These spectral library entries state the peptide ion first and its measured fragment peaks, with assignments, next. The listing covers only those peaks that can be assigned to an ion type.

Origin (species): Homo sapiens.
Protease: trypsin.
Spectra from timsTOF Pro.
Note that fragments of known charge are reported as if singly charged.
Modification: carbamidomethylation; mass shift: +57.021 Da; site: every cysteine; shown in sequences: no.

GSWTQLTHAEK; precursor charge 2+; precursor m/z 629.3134
313.128 20 b3-H2O
414.171 16 b4-H2O
484.256 57 y4
585.302 12 y5
673.337 14 b6
698.382 84 y6
774.367 21 b7
809.405 39 y7-NH3
826.442 100 y7
894.399 11 b8-NH3
927.500 62 y8
1096.532 98 y9-NH3
1111.507 15 b10
1113.575 37 y9
P(correct): 99%

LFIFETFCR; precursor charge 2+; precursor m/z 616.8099
233.161 12 a2
261.155 16 b2
482.218 11 y3
565.256 7 y4-H2O
583.272 15 y4
650.353 11 b5
712.314 35 y5
841.368 4 y6-H2O
859.384 100 y6
972.461 86 y7
1119.518 4 y8
P(correct): 99%

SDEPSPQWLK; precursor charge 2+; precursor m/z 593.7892
332.108 9 b3
429.154 2 b4
446.278 7 y3
498.183 2 b5-H2O
574.331 4 y4
596.283 4 internal PSPQW
671.388 31 y5
709.366 5 internal PSPQWL
758.422 15 y6
837.468 4 y7-H2O
855.471 100 y7
966.514 5 y8-H2O
984.523 6 y8
1040.465 2 b9
P(correct): 99%